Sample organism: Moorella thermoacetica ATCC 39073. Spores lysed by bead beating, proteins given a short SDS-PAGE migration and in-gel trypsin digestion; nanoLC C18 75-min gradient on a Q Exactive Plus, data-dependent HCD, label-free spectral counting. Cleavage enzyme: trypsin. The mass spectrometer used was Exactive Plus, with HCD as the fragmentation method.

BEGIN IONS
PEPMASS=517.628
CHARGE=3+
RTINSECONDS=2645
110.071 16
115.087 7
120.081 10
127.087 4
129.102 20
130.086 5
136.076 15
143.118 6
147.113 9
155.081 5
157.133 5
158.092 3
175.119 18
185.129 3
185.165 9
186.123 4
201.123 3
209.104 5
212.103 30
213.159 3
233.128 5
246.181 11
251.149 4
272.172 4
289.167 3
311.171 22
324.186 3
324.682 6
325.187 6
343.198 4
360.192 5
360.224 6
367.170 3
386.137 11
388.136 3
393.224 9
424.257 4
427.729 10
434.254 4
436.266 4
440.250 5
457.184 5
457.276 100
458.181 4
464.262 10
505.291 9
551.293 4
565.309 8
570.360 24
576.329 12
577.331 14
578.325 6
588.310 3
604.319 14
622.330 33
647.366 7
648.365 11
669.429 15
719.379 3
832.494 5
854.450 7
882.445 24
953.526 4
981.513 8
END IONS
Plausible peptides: {"AAIHATGPYVIPNVK": "firm, 99%"}
Modifications: none; Formula: C72H115N19O19; Intensity explained: 73%; Cleavages seen: 11 of 14; From protein: Purine hydroxylase alpha subunit apoprotein (Moth_1226, Q2RJ49); Protein's organism: Moorella thermoacetica; Neutral mass: 1549.862 Da; Residues the ladder does not order: A1-H4
Ion assignments:
* 147.113 = y1
* 246.181 = y2
* 360.224 = y3
* 457.276 = y4
* 570.360 = y5
* 669.429 = y6
* 832.494 = y7
* 393.224 = b4
* 464.262 = b5
* 565.309 = b6
* 622.330 = b7
* 719.379 = b8
* 360.192 = b8 2+
* 882.445 = b9
* 981.513 = b10
* 129.102 = y1-H2O
* 130.086 = y1-NH3
* 343.198 = y3-NH3
* 440.250 = y4-NH3
* 604.319 = b7-H2O
* 115.087 = a2
* 436.266 = a5
* 854.450 = a9
* 127.087 = int. GP-CO
* 155.081 = int. GP
* 157.133 = int. AI-CO
* 185.129 = int. AI
* 185.165 = int. VI-CO
* 209.104 = int. HA
* 212.103 = int. PN
* 213.159 = int. VI
* 251.149 = int. IH
* 311.171 = int. PNV
* 325.187 = int. IPN
* 367.170 = int. HATG
* 424.257 = int. VIPN
* 110.071 = Imm-H
* 136.076 = Imm-Y